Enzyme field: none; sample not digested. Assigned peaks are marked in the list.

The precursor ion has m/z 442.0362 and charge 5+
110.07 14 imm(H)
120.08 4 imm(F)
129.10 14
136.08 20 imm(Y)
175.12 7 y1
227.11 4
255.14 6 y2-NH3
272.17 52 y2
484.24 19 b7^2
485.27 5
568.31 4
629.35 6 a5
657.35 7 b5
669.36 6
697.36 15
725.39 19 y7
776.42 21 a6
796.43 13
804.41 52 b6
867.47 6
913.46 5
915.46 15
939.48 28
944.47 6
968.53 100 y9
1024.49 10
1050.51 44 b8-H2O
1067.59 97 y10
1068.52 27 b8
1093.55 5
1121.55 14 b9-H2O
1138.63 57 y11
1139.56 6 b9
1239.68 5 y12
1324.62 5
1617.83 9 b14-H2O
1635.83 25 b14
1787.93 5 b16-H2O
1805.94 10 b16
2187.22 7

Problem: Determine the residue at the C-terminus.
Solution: R, that is, arginine.

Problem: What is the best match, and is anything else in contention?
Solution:
1. HSLRYFYTAVSRPGLGEPR, 0.99